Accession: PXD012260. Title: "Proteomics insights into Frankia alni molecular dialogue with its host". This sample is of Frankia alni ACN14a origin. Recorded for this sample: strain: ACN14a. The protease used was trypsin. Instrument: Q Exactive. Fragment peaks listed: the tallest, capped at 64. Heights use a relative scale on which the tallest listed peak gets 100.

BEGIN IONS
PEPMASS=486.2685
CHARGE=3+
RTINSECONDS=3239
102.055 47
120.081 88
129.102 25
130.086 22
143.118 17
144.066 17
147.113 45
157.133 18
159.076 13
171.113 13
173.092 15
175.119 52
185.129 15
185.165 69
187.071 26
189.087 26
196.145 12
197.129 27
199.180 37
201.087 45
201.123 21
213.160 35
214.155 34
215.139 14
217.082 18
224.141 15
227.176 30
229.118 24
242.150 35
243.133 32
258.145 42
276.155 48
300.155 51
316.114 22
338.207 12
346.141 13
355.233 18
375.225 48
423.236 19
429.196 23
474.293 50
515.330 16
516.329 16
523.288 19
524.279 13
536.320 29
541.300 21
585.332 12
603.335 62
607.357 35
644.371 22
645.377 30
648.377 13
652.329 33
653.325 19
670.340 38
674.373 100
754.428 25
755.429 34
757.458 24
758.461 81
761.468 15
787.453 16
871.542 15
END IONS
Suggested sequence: QIIGEELAEVVEK (99%)
Modified residues: none
Explained intensity: 43%
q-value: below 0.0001
Organism: Frankia alni
Precursor neutral mass: 1455.784 Da
Fragment annotation: 102.055 immonium E | 129.102 y1-H2O | 130.086 y1-NH3 | 147.113 y1 | 214.155 a2 | 224.141 b2-H2O | 242.150 b2 | 258.145 y2-H2O | 276.155 y2 | 300.155 int IGE | 316.114 int GEE | 338.207 b3-NH3 | 355.233 b3 | 375.225 y3 | 429.196 int IGEE | 474.293 y4 | 523.288 b5-H2O | 541.300 b5 | 603.335 y5 | 652.329 b6-H2O | 670.340 b6 | 674.373 y6 | 787.453 y7